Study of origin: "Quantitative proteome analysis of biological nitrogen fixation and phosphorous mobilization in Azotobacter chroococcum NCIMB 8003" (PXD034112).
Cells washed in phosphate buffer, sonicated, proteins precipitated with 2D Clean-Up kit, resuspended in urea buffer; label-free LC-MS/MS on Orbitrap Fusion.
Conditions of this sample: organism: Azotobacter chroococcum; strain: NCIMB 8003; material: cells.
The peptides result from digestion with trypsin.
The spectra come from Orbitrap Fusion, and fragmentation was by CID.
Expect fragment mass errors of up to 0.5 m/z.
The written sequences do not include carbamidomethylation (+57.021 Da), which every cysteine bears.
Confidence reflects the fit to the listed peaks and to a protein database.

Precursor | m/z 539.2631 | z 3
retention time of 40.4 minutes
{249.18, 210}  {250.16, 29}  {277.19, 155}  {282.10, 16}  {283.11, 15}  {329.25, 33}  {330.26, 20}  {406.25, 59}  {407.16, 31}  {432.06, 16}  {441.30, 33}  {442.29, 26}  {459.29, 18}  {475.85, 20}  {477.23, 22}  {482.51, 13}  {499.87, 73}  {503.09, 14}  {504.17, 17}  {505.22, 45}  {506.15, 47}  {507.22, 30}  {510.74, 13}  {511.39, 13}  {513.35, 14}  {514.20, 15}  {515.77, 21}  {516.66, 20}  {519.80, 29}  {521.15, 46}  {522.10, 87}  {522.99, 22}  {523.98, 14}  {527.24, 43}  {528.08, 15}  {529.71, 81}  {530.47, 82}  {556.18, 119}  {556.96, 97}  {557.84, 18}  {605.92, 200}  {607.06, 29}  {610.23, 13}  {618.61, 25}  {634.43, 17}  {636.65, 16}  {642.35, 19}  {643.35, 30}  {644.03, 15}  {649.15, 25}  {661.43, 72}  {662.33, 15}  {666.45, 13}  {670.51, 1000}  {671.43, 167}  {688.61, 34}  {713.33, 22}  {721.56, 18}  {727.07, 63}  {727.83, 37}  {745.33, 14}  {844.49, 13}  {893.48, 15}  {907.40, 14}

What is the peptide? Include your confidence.
YLEVLDESHMHSR [confident, 99%]

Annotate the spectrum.
530.47 [y4] | 499.87 [y8++] | 556.18 [y9++] | 605.92 [y10++] | 670.51 [y11++] | 727.07 [y12++] | 277.19 [b2] | 406.25 [b3] | 505.22 [b4] | 249.18 [a2]

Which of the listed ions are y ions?
y4, y8, y9, y10, y11 and y12.

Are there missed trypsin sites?
No missed sites.

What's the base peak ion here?
The peak at m/z 670.51 comes from y11++, that is, the last 11 residues (EVLDESHMHSR), charge 2+.